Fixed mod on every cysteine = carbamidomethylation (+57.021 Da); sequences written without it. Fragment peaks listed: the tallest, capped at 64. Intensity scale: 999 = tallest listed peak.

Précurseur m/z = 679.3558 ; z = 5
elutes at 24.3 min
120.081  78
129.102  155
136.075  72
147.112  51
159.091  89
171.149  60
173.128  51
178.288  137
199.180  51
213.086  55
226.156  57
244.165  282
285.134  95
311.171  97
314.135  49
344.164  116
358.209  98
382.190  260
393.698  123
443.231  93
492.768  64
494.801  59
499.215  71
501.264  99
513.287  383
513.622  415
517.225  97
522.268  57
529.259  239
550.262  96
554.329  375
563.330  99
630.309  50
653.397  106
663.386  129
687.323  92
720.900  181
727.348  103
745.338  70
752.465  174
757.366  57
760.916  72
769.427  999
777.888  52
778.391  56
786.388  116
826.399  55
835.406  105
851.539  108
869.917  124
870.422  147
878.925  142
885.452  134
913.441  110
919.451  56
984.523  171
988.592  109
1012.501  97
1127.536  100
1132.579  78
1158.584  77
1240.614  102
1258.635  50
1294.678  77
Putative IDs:
1. IMHFPTWVDLKGEDSVPDTVHHVVVPVNPK: confident
Molecular formula: C156H238N40O43S; Matched intensity: 78%; Cleavages seen: 22 of 29; From protein: ATP-dependent RNA helicase DDX1 (Ddx1, Q91VR5); Residues: 422-451; Residues whose order the peaks leave open: I1-H3, P5-W7, K11-G12, T19-V20, P26-V27
Matched peaks: 147.112 y1 | 244.165 y2 | 358.209 y3 | 554.329 y5 | 653.397 y6 | 752.465 y7 | 851.539 y8 | 988.592 y9 | 494.801 y9(2+) | 563.330 y10(2+) | 663.386 y12(2+) | 720.900 y13(2+) | 769.427 y14(2+) | 513.287 y14(3+) | 984.523 y18(2+) | 382.190 b3 | 529.259 b4 | 913.441 b7 | 1012.501 b8 | 1127.536 b9 | 1240.614 b10 | 777.888 b13(2+) | 835.406 b14(2+) | 878.925 b15(2+) | 129.102 y1-18 | 226.156 y2-18 | 760.916 y14-17(2+) | 826.399 b14-18(2+) | 869.917 b15-18(2+) | 919.451 b16-18(2+) | 501.264 a4 | 213.086 internal-PD | 285.134 internal-HF | 311.171 internal-PVN | 314.135 internal-PDT | 550.262 internal-PDTVH | 687.323 internal-PDTVHH | 120.081 imm. F | 159.091 imm. W | 513.622 y14(3+) 13C | 778.391 b13(2+) 13C | 870.422 b15-18(2+) 13C

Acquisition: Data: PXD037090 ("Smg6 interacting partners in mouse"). The sample was taken from Mus musculus. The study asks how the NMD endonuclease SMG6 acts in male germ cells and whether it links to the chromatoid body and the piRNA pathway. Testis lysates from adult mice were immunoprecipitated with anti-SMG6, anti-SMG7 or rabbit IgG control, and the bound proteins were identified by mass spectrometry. Cleavage enzyme: trypsin. The spectra come from LTQ Orbitrap Elite, and fragmentation was by HCD.